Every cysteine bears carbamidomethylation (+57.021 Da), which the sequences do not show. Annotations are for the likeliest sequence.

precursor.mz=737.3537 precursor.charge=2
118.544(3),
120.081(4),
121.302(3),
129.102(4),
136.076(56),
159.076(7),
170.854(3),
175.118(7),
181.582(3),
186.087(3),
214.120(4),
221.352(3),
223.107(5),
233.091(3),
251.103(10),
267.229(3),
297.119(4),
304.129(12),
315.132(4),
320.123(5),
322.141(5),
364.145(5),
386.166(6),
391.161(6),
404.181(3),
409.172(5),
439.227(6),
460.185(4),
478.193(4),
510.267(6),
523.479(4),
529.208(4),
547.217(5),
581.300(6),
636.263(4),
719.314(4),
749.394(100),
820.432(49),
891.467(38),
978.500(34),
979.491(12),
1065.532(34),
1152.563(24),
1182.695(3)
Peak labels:
749.39: y(7)
136.08: imm Y
820.43: y(8)
891.47: y(9)
978.50: y(10)
1065.53: y(11)
1152.56: y(12)
304.13: b(3)-H2O
251.10: int. SY
175.12: y(1)
159.08: b(2)
510.27: y(4)
391.16: b(4)-H2O
581.30: y(5)
439.23: y(3)
322.14: b(3)
223.11: int. SY-CO
409.17: b(4)
636.26: b(7)-H2O
478.19: b(5)-H2O
214.12: int. AAA
233.09: int. SY-H2O
Candidate: ASYSSSAAPAAAYTR
Posterior probability: 0.99
Next best: none close
Modified residues: none | Formula: C63H96N18O23 | Explained intensity: 82% | Cleavages seen: 11 of 14 | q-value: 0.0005 | Taxon: Burkholderia thailandensis | Observed mass: 1472.693 Da | Order taken from the database: A1-S2, P9-A10, Y13-T14

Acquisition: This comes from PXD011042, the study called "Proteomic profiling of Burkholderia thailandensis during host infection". Species in the dataset: Homo sapiens and Burkholderia thailandensis. The digest was prepared with trypsin. Recorded on Q Exactive.